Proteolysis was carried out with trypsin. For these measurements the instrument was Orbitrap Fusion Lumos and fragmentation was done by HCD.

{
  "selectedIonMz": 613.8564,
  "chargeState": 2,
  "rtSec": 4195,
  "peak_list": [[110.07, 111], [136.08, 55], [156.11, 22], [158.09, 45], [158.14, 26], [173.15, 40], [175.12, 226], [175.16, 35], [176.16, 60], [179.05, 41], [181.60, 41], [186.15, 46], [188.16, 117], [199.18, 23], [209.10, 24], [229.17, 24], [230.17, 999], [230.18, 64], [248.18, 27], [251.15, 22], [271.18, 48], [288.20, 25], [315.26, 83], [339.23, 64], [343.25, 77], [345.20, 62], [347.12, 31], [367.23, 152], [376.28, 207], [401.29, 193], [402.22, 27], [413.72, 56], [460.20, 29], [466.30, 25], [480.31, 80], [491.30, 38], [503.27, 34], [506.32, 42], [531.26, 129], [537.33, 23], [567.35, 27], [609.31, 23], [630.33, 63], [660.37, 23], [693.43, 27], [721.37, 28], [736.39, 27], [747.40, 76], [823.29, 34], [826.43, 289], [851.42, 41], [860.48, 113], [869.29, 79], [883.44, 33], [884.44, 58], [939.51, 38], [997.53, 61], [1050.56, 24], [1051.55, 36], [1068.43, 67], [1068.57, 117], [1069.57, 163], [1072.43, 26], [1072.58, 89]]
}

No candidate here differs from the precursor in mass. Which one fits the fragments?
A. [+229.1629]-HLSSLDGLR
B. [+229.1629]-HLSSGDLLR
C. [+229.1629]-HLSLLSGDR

B, that is, [+229.1629]-HLSSGDLLR.

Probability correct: 0.99
Peaks accounted for: 110.07: immonium H; 158.09: y1-NH3; 175.12: y1; 230.17: whole tag; 271.18: y2-NH3; 288.20: y2; 339.23: a1; 347.12: int SSGD; 367.23: b1; 401.29: y3; 413.72: b6++; 480.31: b2; 567.35: b3; 660.37: y6; 747.40: y7; 826.43: b6; 860.48: y8; 939.51: b7